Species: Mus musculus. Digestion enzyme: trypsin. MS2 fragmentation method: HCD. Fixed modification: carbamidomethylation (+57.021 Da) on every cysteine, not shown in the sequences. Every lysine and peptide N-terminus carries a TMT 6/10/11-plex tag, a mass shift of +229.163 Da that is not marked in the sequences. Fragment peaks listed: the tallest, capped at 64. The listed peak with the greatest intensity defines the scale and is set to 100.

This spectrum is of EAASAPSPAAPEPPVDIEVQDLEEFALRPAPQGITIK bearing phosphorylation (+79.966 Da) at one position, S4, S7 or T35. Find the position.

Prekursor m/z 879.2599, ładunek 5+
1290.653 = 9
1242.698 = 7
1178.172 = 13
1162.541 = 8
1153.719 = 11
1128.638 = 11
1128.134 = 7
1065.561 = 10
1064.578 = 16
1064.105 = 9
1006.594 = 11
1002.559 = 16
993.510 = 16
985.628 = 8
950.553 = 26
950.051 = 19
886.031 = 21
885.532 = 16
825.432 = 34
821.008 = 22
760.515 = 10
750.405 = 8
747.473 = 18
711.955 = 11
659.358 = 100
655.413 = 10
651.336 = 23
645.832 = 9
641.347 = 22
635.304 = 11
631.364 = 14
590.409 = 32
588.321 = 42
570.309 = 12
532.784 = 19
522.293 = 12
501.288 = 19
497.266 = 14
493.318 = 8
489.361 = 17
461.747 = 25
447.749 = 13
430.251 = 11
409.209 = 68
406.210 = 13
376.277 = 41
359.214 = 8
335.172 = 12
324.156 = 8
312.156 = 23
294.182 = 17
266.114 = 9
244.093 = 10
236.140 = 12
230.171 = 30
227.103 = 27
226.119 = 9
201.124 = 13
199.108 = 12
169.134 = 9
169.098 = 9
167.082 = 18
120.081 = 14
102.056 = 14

The peptide is EAASAPS(ph)PAAPEPPVDIEVQDLEEFALRPAPQGITIK, with the modification on S7. The modification must be on S7, not on S4, to fit b4 at 588.321 and b5 at 659.358. Judged by y3 at 590.409, y13²⁺ at 821.008 and y15²⁺ at 950.051, the fit is to S7 and not to T35.

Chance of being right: 99%
Explained peaks: 376.277 = y1, 489.361 = y2, 590.409 = y3, 760.515 = y5, 985.628 = y7, 493.318 = y7²⁺, 1153.719 = y9, 655.413 = y10²⁺, 711.955 = y11²⁺, 747.473 = y12²⁺, 821.008 = y13²⁺, 885.532 = y14²⁺, 950.051 = y15²⁺, 1006.594 = y16²⁺, 1064.105 = y17²⁺, 1128.134 = y18²⁺, 359.214 = b1, 430.251 = b2, 501.288 = b3, 588.321 = b4, 659.358 = b5, 1162.541 = b10, 570.309 = b4-H2O, 641.347 = b5-H2O, 825.432 = b7-H3PO4, 1290.653 = b12-H3PO4, 631.364 = a5, 169.098 = int(AP), 199.108 = int(PE-CO), 226.119 = int(PQ), 227.103 = int(PE), 244.093 = int(QD), 294.182 = int(PPV), 312.156 = int(PVD), 324.156 = int(PEP), 409.209 = int(PPVD), 522.293 = int(PPVDI), 635.304 = int(PEPPVD), 651.336 = int(PPVDIE), 102.056 = imm(E), 120.081 = imm(F), 230.171 = whole tag, 886.031 = y14²⁺ iso1, 950.553 = y15²⁺ iso1, 1128.638 = y18²⁺ iso1